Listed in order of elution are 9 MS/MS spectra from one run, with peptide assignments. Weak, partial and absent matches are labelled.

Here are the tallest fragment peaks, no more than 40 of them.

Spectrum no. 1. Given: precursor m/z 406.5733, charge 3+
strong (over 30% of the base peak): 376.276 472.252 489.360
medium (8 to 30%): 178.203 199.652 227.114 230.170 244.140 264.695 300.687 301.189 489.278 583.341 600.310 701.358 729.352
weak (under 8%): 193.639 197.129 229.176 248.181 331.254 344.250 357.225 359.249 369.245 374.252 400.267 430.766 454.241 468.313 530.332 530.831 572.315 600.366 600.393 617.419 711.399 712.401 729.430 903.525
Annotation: y1 +K[+229.1629] at 376.28; y2 +L at 489.36; b2 +SR at 244.14; b3 +L at 357.23; b4 +D at 472.25; b5 +Q at 600.31; b6 +E at 729.35; y1-NH3 at 359.25; y3-H2O at 600.39; y3-NH3^2 at 301.19; y4-NH3 at 729.43; b2-NH3 at 227.11; b4-H2O at 454.24; a5 at 572.32; a6 at 701.36; tag ion at 230.17
Interpretation: SRLDQELK[+229.1629] [0.99]
Calculated monoisotopic mass: 1216.6978 Da | Bonds covered: 6 of 7 | Taxon: Mus musculus | Precursor neutral mass: 1216.698 Da

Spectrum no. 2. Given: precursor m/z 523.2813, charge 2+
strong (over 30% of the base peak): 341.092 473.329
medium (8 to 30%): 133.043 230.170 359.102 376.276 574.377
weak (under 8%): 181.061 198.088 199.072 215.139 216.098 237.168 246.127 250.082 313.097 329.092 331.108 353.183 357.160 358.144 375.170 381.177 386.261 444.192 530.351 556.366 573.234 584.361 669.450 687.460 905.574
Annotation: y1 +K[+229.1629] at 376.28; y2 +P at 473.33; b3 +C[+57.0215]VP at 357.16; b4 +S at 444.19; b5 +E at 573.23; y3-H2O at 584.36; a1 at 133.04; tag ion at 230.17
Interpretation: C[+57.0215]VPSEPK[+229.1629] [0.95]
Calculated monoisotopic mass: 1044.5477 Da | Bonds covered: 4 of 6 | Taxon: Mus musculus | Precursor neutral mass: 1044.548 Da

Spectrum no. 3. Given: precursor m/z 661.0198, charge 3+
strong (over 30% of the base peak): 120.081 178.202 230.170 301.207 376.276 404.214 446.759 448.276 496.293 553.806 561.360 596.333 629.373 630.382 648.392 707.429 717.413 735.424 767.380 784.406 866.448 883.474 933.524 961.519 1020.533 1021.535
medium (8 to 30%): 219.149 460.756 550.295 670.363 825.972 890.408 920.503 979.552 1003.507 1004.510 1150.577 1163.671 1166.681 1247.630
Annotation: y6 at 670.36; y7 +N at 784.41; y8 +V at 883.47; y9 +H at 1020.53; b1 +[+229.1629]-A at 301.21; b2 +F at 448.28; b3 +L at 561.36; b4 +S at 648.39; b5 +S at 735.42; b7 +PE at 961.52; y8-NH3 at 866.45; y9-NH3 at 1003.51; b4-H2O at 630.38; b5-H2O at 717.41; a5 at 707.43; a7 at 933.52; imm. F at 120.08; tag ion at 230.17; y9-NH3+i at 1004.51; y9+i at 1021.54
Interpretation: [+229.1629]-AFLSSPEHVNRPINGN [0.99]
Calculated monoisotopic mass: 1980.0380 Da | Bonds covered: 9 of 15 | Precursor neutral mass: 1980.038 Da | Specificity: one end was not made by the enzyme

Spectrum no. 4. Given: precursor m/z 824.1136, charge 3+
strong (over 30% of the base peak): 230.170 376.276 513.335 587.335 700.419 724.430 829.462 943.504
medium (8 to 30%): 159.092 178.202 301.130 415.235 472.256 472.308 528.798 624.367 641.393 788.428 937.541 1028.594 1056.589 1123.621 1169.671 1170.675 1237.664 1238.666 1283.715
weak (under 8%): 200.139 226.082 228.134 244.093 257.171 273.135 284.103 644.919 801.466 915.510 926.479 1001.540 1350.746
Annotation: y1 +K[+229.1629] at 376.28; y2 +H at 513.34; y2^2 at 257.17; y3 +Q at 641.39; y4 +M[+15.9949] at 788.43; y6 +NV at 1001.54; b2 +K[+229.1629]N at 472.31; b3 +D at 587.34; b4 +I at 700.42; b5 +E at 829.46; b5^2 at 415.24; b6 +N at 943.50; b6^2 at 472.26; b7 +I at 1056.59; b7^2 at 528.80; b8 +L at 1169.67; b9 +N at 1283.72; y3-NH3 at 624.37; y4-CH4SO at 724.43; y6-CH4SO at 937.54; y7-CH4SO at 1123.62; y8-CH4SO at 1237.66; y9-CH4SO at 1350.75; b6-NH3 at 926.48; a5 at 801.47; a6 at 915.51; a7 at 1028.59; int(NI-CO) at 200.14; int(EN-H2O) at 226.08; int(NI) at 228.13; int(EN) at 244.09; int(NW-CO) at 273.14; int(NW) at 301.13; imm. W at 159.09; tag ion at 230.17; b8+i at 1170.68; y8-CH4SO+i at 1238.67
Interpretation: K[+229.1629]NDIENILNWNVM[+15.9949]QHK[+229.1629] [0.55]; alternatively [+229.1629]-KNDIENILNWNVM[+15.9949]QHK[+229.1629] [0.45]
Same sequence; the site is what is uncertain.
Taxon: Mus musculus | Precursor neutral mass: 2469.319 Da

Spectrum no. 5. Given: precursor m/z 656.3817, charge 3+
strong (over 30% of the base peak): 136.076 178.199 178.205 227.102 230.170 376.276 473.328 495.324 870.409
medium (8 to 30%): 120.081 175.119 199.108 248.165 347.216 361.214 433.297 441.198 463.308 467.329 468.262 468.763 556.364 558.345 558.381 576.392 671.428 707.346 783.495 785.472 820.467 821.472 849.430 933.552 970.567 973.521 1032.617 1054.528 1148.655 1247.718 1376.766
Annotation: y1 +R at 175.12; y7 at 820.47; y8 +L at 933.55; y9 +V at 1032.62; b2 +K[+229.1629]H at 495.32; b2^2 at 248.17; b4^2 +PE at 361.21; b6^2 +VD at 468.26; a2 at 467.33; int(PEVD) at 441.20; imm. F at 120.08; tag ion at 230.17; b6^2+i at 468.76
Interpretation: K[+229.1629]HPEVDVLINFASLR [0.55]; alternatively [+229.1629]-KHPEVDVLINFASLR [0.30]
Same sequence; the site is what is uncertain.
Taxon: Mus musculus | Precursor neutral mass: 1966.123 Da

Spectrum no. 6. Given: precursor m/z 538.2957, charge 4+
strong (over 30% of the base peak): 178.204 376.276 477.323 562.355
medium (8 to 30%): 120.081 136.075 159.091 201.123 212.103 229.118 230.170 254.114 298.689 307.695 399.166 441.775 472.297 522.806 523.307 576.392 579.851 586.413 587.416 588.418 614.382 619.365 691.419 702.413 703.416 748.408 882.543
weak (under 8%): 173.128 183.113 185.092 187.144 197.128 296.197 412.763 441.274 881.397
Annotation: y1 +K[+229.1629] at 376.28; y2 +T at 477.32; y3 +H at 614.38; y3^2 at 307.70; y5^2 +PL at 412.76; y6^2 +G at 441.27; y7^2 +Y at 522.81; y3-H2O^2 at 298.69; b3-NH3 at 254.11; int(NP) at 212.10; int(PWD) at 399.17; imm. Y at 136.08; imm. W at 159.09; tag ion at 230.17; y7^2+i at 523.31
Interpretation: VGNPWDPNILYGPLHTK[+229.1629] [0.90]
Calculated monoisotopic mass: 2149.1523 Da | Bonds covered: 6 of 16 | Taxon: Mus musculus | Precursor neutral mass: 2149.154 Da

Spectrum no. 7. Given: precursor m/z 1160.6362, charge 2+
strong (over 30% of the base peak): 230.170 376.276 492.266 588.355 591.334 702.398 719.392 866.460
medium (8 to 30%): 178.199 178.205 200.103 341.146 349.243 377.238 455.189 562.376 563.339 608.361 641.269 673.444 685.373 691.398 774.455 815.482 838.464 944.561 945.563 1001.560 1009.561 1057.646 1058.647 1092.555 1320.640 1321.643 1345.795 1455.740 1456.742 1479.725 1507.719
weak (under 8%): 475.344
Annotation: y1 +K[+229.1629] at 376.28; y2 +V at 475.34; y3 +S at 562.38; b2 +AQ at 200.10; y5-CH4SO at 774.46; y7-CH4SO at 944.56; y8-CH4SO at 1057.65; tag ion at 230.17; y7-CH4SO+i at 945.56; y8-CH4SO+i at 1058.65
Interpretation: AQETLQQLTSVLGLM[+15.9949]ESVK[+229.1629] [0.60]
Precursor neutral mass: 2319.258 Da

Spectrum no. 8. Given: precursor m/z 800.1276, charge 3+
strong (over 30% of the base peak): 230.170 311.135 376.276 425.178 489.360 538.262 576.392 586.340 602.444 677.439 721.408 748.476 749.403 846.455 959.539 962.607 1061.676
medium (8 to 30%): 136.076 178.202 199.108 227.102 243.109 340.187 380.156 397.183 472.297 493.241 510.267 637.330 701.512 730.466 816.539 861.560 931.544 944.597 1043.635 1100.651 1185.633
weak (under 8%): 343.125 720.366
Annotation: y1 +K[+229.1629] at 376.28; y2 +L at 489.36; y3 +L at 602.44; y4 +V at 701.51; y5 +D at 816.54; y7 +P[+15.9949]N at 1043.64; y8 +G at 1100.65; b2 +[+229.1629]-LE at 472.30; b3 +N at 586.34; b4 +Y at 749.40; b5 +P at 846.46; b6 +I at 959.54; b8 +PE at 1185.63; a4 at 721.41; a6 at 931.54; int(PE-CO) at 199.11; int(PE) at 227.10; int(IPE) at 340.19; int(P[+15.9949]ND) at 343.13; imm. Y at 136.08; tag ion at 230.17
Interpretation: [+229.1629]-LENYPIPELGP[+15.9949]NDVLLK[+229.1629] [0.75]
Precursor neutral mass: 2397.361 Da

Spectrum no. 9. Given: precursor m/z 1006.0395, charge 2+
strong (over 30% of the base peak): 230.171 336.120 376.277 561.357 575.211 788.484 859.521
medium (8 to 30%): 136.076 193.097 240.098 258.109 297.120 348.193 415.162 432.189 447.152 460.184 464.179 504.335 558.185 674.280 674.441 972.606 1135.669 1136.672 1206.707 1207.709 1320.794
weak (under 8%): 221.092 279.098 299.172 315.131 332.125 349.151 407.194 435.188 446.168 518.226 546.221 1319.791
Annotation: y1 +K[+229.1629] at 376.28; y2 +Q at 504.34; y3 +G at 561.36; y4 +I at 674.44; y5 +N at 788.48; y6 +A at 859.52; y7 +L at 972.61; y8 +Y at 1135.67; y9 +A at 1206.71; y10 +I at 1319.79; b2 +EQ at 258.11; b3 +G at 315.13; b2-H2O at 240.10; b3-H2O at 297.12; b4-H2O at 460.18; b5-H2O at 575.21; b6-H2O at 674.28; int(GY-CO) at 193.10; int(GY) at 221.09; int(YD) at 279.10; int(LAN) at 299.17; int(GYD) at 336.12; int(IAY) at 348.19; int(QGY) at 349.15; int(GYDV) at 435.19; int(QGYD) at 464.18; imm. Y at 136.08; tag ion at 230.17; y8+i at 1136.67; y9+i at 1207.71
Interpretation: EQGYDVIAYLANIGQK[+229.1629] [0.99]
Calculated monoisotopic mass: 2010.0625 Da | Bonds covered: 12 of 15 | Taxon: Mus musculus | Precursor neutral mass: 2010.064 Da

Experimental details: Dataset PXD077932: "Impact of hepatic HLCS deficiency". Species of origin: Mus musculus. Study of how liver-specific loss of the biotin ligase Hlcs, which removes all biotin-dependent carboxylation, changes the liver proteome. Livers of 24 h fasted Hlcs floxed mice injected with eGFP (control) or iCre virus were pooled in one TMT 10-plex set and fractionated into 24 fractions. Conditions of this sample: run type: fraction series; material: liver; genotype: Hlcs floxed; time: 24 h fasted; tmt mix: eGFP-injected control and iCre-injected Hlcs liver knockout; fraction: 7. Proteins were digested with trypsin. Instrument used: Orbitrap Fusion Lumos. Fragmentation used: HCD.